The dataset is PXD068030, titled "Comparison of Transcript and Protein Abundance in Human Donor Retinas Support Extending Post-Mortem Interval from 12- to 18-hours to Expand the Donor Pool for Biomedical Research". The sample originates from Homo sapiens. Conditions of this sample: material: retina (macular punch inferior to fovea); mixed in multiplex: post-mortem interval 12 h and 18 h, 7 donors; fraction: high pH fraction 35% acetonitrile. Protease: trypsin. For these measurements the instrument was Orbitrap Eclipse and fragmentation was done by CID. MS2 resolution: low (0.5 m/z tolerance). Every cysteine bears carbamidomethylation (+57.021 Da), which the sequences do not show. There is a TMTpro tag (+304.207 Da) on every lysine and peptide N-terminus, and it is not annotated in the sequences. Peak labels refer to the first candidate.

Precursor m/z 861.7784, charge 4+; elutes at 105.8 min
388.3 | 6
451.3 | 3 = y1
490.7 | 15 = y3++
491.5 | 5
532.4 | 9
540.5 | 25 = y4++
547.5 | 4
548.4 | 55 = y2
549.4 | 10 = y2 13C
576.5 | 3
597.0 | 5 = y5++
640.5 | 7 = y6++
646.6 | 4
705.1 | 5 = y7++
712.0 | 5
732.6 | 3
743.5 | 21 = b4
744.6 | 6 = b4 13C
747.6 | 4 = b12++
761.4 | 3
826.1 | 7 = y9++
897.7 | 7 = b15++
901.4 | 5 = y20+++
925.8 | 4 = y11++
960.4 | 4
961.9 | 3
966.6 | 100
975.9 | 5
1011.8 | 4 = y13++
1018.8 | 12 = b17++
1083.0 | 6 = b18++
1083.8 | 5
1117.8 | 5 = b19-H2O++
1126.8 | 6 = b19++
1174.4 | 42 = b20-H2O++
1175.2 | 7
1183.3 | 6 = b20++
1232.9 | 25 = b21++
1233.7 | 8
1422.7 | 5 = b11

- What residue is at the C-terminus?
  Lysine, written K.

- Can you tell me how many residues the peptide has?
  A total of 24 residues.

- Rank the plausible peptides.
  VLLLPPDVSALATQAEIESIVKPK
P(correct): 0.99
Alternatives: none found

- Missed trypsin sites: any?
  None present.

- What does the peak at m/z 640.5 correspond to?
  At m/z 640.5: y6++, corresponding to the last 6 residues (SIVKPK), charge 2+.